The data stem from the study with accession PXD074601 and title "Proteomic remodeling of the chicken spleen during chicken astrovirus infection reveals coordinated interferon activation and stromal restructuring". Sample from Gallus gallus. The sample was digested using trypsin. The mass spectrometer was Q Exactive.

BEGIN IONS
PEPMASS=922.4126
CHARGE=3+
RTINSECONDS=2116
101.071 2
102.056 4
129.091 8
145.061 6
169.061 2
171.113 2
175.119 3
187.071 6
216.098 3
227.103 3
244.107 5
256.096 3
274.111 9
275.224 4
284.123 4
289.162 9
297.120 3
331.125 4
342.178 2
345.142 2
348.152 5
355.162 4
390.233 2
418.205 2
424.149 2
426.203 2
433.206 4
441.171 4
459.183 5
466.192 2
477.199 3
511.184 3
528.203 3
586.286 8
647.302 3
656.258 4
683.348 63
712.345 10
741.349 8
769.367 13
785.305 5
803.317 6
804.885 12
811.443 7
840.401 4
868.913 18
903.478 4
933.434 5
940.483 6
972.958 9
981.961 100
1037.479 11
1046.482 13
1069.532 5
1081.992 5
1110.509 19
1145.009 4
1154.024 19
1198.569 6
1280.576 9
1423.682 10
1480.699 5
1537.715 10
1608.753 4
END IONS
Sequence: SGEGQSGAEPEGAAGGPGAEEEKPPAENR
Certainty: 99%
Elemental formula: C111H173N35O48 | Precursor mass error: -0.5 ppm | Bonds covered: 22 of 28 | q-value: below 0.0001 | Protein's organism: Gallus gallus | Observed mass: 2764.216 Da | Order taken from the database: S1-G2, E3-G4, P17-A19, P24-A26
Peak annotations: imm Q at 101.071; imm E at 102.056; b2 at 145.061; int. GE-H2O at 169.061; y1 at 175.119; int. GE at 187.071; int. QS at 216.098; int. EP at 227.103; b3-H2O at 256.096; int. PEG at 284.123; y2 at 289.162; b4 at 331.125; y6²⁺ at 342.178; int. SGAE at 345.142; int. GAEP at 355.162; y3 at 418.205; b5-H2O at 441.171; b5 at 459.183; b6-H2O at 528.203; b8-H2O at 656.258; y6 at 683.348; y13²⁺ at 712.345; y15²⁺ at 769.367; b9-H2O at 785.305; b9 at 803.317; y16²⁺ at 804.885; y7 at 811.443; y17²⁺ at 840.401; y18²⁺ at 868.913; y19²⁺ at 933.434; y8 at 940.483; y20-H2O²⁺ at 972.958; y20²⁺ at 981.961; y21-H2O²⁺ at 1037.479; y21²⁺ at 1046.482; y9 at 1069.532; y22²⁺ at 1081.992; y23²⁺ at 1110.509; y24²⁺ at 1154.024; y10 at 1198.569; y13 at 1423.682; y14 at 1480.699; y15 at 1537.715; y16 at 1608.753